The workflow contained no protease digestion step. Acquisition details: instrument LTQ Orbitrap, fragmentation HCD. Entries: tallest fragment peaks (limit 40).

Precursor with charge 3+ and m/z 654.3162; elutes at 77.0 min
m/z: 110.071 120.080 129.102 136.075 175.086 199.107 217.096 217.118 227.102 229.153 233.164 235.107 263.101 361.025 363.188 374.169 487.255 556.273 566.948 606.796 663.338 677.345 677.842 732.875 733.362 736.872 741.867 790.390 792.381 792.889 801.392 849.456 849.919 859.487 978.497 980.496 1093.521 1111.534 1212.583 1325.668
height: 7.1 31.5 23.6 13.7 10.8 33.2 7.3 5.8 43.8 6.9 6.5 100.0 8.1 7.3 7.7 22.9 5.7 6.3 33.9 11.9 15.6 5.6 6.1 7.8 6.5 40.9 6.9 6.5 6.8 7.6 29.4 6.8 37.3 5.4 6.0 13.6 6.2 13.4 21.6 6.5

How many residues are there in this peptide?
It has 16 residues.

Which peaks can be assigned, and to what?
y3 +KDT at 363.188; y7 at 849.456; y8 +M at 980.496; y9 +M at 1111.534; y9++ at 556.273; y10 +T at 1212.583; y10++ at 606.796; y11 +L at 1325.668; y11++ at 663.338; y12++ +F at 736.872; y13++ +E at 801.392; y14++ +P at 849.919; y14+++ at 566.948; b2 +DF at 263.101; y9-H2O at 1093.521; y13-H2O++ at 792.381; a2 at 235.107; PE-CO internal at 199.107; PE internal at 227.102; FPE internal at 374.169; PEFL internal at 487.255; F immonium at 120.080; y13-H2O++ isotope at 792.889

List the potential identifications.
DFPEFLTMMARKMKDT
Match probability: 99%
Could also be: n/a